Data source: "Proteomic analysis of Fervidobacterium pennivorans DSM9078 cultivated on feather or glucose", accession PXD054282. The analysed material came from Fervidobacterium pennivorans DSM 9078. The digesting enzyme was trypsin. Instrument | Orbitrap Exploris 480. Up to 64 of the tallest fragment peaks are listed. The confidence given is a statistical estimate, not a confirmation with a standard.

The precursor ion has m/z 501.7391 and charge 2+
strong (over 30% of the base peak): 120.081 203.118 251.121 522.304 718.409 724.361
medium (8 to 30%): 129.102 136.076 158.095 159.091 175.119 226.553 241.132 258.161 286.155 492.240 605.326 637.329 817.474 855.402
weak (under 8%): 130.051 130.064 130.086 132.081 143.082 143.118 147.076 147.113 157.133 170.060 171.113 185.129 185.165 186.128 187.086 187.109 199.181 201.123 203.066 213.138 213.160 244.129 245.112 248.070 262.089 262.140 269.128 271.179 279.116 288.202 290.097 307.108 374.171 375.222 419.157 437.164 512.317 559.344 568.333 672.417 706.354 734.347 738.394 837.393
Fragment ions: 724.361 y6 | 120.081 immonium F | 251.121 a2 | 522.304 y4 | 855.402 y7 | 175.119 y1 | 637.329 y5 | 271.179 y2-NH3 | 279.116 b2 | 837.393 y7-H2O | 706.354 y6-H2O | 203.066 SD internal | 437.164 SDSF internal | 290.097 SDS internal | 288.202 y2
Assignment: FMSDSFIR (firm)
Modified residues: none
Elemental formula: C45H67N11O13S
Mass error: -0.4 ppm
Matched intensity: 47%
Backbone bonds with an ion: 6 of 7
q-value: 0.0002
Taxon: Fervidobacterium pennivorans
Precursor neutral mass: 1001.464 Da
Order not shown by the fragments: S5-F6